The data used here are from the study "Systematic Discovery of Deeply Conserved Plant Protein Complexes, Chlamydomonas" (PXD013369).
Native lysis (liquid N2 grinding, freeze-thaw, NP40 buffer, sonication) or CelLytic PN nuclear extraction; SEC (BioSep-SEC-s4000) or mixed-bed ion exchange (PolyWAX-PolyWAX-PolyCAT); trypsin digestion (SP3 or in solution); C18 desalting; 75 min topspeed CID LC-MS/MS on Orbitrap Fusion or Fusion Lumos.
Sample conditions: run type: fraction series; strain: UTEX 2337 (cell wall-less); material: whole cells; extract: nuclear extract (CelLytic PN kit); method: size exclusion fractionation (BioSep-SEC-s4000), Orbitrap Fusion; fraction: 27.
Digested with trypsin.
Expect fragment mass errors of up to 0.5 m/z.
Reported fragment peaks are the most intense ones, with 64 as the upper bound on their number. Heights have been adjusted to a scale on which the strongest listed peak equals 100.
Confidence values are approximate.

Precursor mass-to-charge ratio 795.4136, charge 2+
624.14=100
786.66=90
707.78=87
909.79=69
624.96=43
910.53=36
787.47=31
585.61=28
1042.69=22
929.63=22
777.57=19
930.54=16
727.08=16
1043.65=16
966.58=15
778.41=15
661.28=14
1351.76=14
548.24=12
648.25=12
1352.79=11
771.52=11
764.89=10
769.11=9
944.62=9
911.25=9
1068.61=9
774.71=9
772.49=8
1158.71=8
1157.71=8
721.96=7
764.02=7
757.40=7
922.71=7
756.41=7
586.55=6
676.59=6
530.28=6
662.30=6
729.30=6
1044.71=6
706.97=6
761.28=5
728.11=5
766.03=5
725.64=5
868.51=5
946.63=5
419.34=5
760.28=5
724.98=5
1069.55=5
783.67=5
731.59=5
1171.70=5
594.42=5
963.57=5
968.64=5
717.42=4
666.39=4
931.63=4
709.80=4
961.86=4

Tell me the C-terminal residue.
Arginine, R.

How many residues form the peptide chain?
Its length is 14 residues.

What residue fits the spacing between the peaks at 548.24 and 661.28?
Gap 113.04: leucine or isoleucine (L/I), residue mass 113.08.

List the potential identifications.
HTGHDLPLQATPFR - confident

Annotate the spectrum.
parent-H2O++ 786.66 | y9+ 1042.69 | y8+ 929.63 | y8+ isotope 930.54 | y13++ 727.08 | y9+ isotope 1043.65 | b6+ 661.28 | y12+ 1351.76 | b5+ 548.24 | y12+ isotope 1352.79 | y10+ 1157.71 | y12++ 676.59 | b5-H2O+ 530.28 | b6+ isotope 662.30 | y3+ 419.34 | b11+ 1171.70

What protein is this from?
Phosphoenolpyruvate carboxylase 2 (Ppc2, Q6R2V6), residues 249 to 262 (shared; other genes: 1).

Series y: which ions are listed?
y3, y8, y9, y10, y12 and y13.